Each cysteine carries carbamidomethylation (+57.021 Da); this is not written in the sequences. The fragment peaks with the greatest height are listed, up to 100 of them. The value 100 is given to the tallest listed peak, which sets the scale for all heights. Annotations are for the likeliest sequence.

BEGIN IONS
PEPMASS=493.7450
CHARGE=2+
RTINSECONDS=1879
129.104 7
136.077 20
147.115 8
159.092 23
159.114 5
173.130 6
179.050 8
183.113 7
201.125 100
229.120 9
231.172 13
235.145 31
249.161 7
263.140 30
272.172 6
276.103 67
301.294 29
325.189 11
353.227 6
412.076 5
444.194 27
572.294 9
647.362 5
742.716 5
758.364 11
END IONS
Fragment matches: [(179.050, "y_1"), (276.103, "y_2"), (444.194, "y_4"), (572.294, "y_5"), (758.364, "y_6"), (229.120, "b_2"), (201.125, "a_2"), (159.092, "immonium W")]
Call: DIWKPAPC, 99%
Chemical formula: C45H67N11O12S; Theoretical neutral mass: 985.4691 Da; Share of listed intensity explained: 56%; Cleavages seen: 5 of 7; Protein match: Collagen alpha-2(V) chain (COL5A2, P05997); Position in protein: 52-59; Observed mass: 985.475 Da; Termini: one end was not made by the enzyme; Order not shown by the fragments: D1-I2, P5-A6

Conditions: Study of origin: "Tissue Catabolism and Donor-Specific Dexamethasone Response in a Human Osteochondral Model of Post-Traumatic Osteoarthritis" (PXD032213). Taxon: Homo sapiens. Conditions of this sample: material: explant culture medium; clinical group: normal (Collins grade 0-1); treatment: mechanical injury + TNF-alpha/IL-6/sIL-6R; dose: 60% strain impact; 25 ng/mL TNF-alpha + 50 ng/mL IL-6 + 250 ng/mL sIL-6R; time: pooled medium days 3-21; medium: low-glucose phenol red-free DMEM. Enzyme: trypsin. Acquisition: HCD on Q Exactive HF-X.